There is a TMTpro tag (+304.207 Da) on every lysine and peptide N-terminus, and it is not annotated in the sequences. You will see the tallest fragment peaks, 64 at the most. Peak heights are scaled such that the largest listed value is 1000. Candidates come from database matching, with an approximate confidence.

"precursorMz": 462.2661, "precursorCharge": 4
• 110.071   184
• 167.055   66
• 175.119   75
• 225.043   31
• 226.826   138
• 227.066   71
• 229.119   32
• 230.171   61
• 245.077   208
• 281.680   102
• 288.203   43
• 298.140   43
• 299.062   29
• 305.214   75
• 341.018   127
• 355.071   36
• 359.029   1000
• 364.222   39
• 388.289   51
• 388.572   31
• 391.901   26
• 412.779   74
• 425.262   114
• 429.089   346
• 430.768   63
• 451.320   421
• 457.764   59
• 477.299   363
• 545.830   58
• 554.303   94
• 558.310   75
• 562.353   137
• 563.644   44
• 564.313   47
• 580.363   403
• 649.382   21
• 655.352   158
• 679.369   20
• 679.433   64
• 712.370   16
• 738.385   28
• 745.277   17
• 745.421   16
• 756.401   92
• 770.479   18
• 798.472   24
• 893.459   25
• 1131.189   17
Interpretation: SKEHTTEHLR 99%
Modified residues: only the fixed ones
Calculated mass: 1845.0354 Da
Intensity explained: 28%
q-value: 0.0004
Observed mass: 1845.035 Da
Residues the ladder does not order: S1-K2
Assigned peaks: [(110.071, "Imm-H"), (175.119, "y1"), (288.203, "y2"), (305.214, "intact tag"), (364.222, "b4+++"), (412.779, "b2++"), (425.262, "y3"), (457.764, "precursor-H2O++++"), (477.299, "b3++"), (545.830, "b4++"), (554.303, "y4"), (655.352, "y5"), (738.385, "y6-H2O"), (756.401, "y6"), (893.459, "y7")]

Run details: The peptides result from digestion with trypsin. The experiment used Orbitrap Fusion Lumos as its mass spectrometer.